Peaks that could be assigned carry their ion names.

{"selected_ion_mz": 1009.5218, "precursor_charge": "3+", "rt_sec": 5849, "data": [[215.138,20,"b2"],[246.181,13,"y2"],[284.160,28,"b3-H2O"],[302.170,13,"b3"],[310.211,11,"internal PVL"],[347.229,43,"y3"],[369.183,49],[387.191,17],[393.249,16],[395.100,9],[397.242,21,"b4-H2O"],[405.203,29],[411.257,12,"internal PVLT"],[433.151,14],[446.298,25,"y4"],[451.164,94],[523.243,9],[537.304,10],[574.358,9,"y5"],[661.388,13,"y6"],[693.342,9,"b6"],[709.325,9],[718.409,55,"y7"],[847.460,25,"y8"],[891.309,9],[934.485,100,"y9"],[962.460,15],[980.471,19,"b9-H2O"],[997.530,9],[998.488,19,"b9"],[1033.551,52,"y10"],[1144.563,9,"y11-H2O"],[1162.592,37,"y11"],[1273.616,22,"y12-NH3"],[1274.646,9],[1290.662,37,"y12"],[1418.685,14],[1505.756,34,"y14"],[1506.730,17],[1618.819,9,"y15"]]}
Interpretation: TLSIYN[Deamidated]FSAPVLTLSQQEVSEGSQVTVK (fairly confident, 95%)
Modifications: deamidation on N6
Molecular formula: C134H216N32O47
Calculated monoisotopic mass: 3025.5496 Da
Error: -2.0 ppm
Share of listed intensity explained: 66%
Protein match: Intercellular adhesion molecule 1 (ICAM1, Q9ERF7)
Taxon: Cricetulus griseus
Measured neutral mass: 3025.544 Da

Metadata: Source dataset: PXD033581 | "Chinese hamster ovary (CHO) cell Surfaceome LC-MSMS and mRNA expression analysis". Sample: Cricetulus griseus. Protease used: trypsin. Source instrument: Q Exactive HF-X.